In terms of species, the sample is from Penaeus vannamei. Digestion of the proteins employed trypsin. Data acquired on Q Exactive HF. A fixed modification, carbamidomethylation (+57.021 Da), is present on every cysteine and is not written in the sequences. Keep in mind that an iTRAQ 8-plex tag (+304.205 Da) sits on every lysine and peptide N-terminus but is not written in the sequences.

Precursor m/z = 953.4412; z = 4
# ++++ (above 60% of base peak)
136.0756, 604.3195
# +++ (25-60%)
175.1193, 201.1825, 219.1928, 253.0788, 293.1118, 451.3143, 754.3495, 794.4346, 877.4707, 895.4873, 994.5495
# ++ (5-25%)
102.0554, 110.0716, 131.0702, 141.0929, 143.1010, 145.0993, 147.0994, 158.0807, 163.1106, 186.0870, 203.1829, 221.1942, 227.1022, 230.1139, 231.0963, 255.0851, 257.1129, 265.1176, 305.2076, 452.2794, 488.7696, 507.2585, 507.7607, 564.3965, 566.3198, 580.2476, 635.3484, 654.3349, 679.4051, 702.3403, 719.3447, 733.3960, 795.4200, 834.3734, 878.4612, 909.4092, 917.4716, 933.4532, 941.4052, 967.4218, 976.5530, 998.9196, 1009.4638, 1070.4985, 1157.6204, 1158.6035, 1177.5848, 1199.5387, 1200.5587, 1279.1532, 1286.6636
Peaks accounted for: 175.1193 y1 +R; 604.3195 y6; 719.3447 y7 +D; 834.3734 y8 +D; 933.4532 y9 +V; 1070.4985 y10 +H; 1199.5387 y11 +E; 941.4052 y17++; 998.9196 y18++ +D; 452.2794 b1 +F; 566.3198 b2 +N; 679.4051 b3 +L; 794.4346 b4 +D; 895.4873 b5 +T; 994.5495 b6 +V; 1157.6204 b7 +Y; 1286.6636 b8 +E; 909.4092 y17-CH4SO++; 877.4707 b5-H2O; 878.4612 b5-NH3; 976.5530 b6-H2O; 186.0870 internal GQ; 230.1139 internal QT; 231.0963 internal TE; 265.1176 internal YE-CO; 293.1118 internal YE; 102.0554 imm(E); 110.0716 imm(H); 136.0756 imm(Y)
Hits: {"FNLDTVYEGQTEIDGEM[Oxidation]YSVEHVDDGPGAFR": 0.99}
PTMs: oxidation on M17 | Formula: C159[13C]7H244N41[15N]O59S | Source protein: Large ribosomal subunit protein uL18 (C7M84_023450, A0A3R7MQM8)